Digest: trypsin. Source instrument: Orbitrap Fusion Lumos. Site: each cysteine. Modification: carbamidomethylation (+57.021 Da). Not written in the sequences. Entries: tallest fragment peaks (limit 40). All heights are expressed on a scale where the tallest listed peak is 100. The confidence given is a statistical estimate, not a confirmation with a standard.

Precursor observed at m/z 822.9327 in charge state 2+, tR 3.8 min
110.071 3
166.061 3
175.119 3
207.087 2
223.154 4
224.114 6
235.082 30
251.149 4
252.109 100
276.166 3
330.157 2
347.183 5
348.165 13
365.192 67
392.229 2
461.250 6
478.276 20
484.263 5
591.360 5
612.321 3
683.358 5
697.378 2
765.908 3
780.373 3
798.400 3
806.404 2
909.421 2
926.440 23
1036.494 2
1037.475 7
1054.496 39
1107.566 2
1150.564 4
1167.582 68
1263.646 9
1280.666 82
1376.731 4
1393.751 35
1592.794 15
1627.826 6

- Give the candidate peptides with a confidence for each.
  NHIILQENAQHATR [0.99]

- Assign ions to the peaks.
  * 252.109 = b2
* 1280.666 = y11
* 1167.582 = y10
* 365.192 = b3
* 1054.496 = y9
* 1393.751 = y12
* 235.082 = b2-NH3
* 926.440 = y8
* 478.276 = b4
* 348.165 = b3-NH3
* 1263.646 = y11-NH3
* 1037.475 = y9-NH3
* 224.114 = a2
* 461.250 = b4-NH3
* 484.263 = y4
* 347.183 = b3-H2O
* 683.358 = y6
* 591.360 = b5
* 1150.564 = y10-NH3
* 251.149 = internal HI
* 1376.731 = y12-NH3
* 223.154 = internal HI-CO
* 780.373 = y7-NH3
* 110.071 = imm(H)
* 765.908 = y13++
* 175.119 = y1
* 612.321 = y5
* 276.166 = y2
* 909.421 = y8-NH3
* 1036.494 = y9-H2O
* 697.378 = y12++

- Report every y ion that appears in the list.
  y1, y2, y4, y5, y6, y8, y9, y10, y11, y12 and y13.

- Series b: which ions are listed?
  b2, b3, b4 and b5.

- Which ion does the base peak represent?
  Peak m/z 252.109 -> b2: the first 2 residues (NH), charge 1+.

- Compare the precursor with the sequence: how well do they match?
  m/z (calc) = 822.9319; error = +1.0 ppm.